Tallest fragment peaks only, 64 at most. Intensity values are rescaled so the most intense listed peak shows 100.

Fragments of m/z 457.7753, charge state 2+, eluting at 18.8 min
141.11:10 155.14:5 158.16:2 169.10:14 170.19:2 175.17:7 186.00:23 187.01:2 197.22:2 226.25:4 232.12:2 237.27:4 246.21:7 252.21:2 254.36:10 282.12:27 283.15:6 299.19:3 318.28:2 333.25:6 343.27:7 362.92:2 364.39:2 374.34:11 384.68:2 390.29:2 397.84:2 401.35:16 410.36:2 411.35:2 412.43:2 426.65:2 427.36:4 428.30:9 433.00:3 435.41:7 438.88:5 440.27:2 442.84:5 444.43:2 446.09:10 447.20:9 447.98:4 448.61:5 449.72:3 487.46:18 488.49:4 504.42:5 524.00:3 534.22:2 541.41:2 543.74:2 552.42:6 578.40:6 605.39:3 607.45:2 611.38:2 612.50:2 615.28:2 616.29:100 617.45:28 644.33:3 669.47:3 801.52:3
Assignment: IK[Carbamidomethyl]ELQAR
Probability: 45%
Next best: LK[Carbamidomethyl]ELQAR (45%)
These differ only by I and L, which have the same mass.
Labelled peaks, assuming the first:
- 158.16: y1-NH3
- 175.17: y1
- 246.21: y2
- 282.12: b2-NH3
- 299.19: b2
- 374.34: y3
- 401.35: y6++
- 410.36: b3-H2O
- 428.30: b3
- 487.46: y4
- 488.49: y4 isotope
- 541.41: b4
- 616.29: y5
- 617.45: y5 isotope
- 669.47: b5
- 801.52: y6

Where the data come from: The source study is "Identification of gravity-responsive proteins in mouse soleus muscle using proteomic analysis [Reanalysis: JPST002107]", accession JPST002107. The sample was sourced from Mus musculus. Proteins were digested with trypsin. These are CID spectra acquired on LTQ Orbitrap Elite. Fragment masses are of low resolution, good to about 0.5 m/z.